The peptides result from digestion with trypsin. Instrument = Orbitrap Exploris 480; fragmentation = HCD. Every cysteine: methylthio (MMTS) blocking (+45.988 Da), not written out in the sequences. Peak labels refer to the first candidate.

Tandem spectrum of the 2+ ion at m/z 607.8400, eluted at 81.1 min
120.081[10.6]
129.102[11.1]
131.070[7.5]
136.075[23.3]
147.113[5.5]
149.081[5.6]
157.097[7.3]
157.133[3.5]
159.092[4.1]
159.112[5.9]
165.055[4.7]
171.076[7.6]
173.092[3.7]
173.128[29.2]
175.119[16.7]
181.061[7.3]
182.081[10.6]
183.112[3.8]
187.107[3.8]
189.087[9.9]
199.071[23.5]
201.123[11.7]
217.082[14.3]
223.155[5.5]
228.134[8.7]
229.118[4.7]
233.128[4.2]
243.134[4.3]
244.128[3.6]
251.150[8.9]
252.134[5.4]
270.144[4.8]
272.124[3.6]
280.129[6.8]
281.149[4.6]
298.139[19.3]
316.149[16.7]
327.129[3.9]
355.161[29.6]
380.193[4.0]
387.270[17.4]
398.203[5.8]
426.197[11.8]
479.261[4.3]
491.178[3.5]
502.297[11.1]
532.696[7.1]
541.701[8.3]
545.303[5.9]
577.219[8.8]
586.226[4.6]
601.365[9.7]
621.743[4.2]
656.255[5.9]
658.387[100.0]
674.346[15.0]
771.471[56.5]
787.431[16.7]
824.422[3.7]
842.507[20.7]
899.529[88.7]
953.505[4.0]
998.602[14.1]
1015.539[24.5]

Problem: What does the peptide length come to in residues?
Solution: A total of 12 residues.

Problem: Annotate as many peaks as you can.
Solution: internal-VG-CO (129.10), internal-VG (157.10), internal-SV-CO (159.11), y1+ (175.12), internal-SV (187.11), a2+ (189.09), b2-H2O+ (199.07), internal-DL-CO (201.12), b2+ (217.08), internal-VGA (228.13), internal-DL (229.12), internal-SVG (244.13), internal-GVD (272.12), b3-H2O+ (298.14), b3+ (316.15), b4-H2O+ (355.16), y3+ (387.27), b5-H2O+ (426.20), y4+ (502.30), y5+ (601.37), y6+ (658.39), y7+ (771.47), y8+ (842.51), y9+ (899.53), y10+ (998.60)

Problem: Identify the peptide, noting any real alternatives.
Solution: ESVGAIGVDLVR
Confidence: 99%

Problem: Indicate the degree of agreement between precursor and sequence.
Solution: We calculate m/z 607.8406, so the error is -1.0 ppm.

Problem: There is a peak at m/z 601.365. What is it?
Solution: The ion y5+ gives the peak at m/z 601.365; it corresponds to the last 5 residues (VDLVR), charge 1+.

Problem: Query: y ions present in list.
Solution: y1, y3, y4, y5, y6, y7, y8, y9 and y10.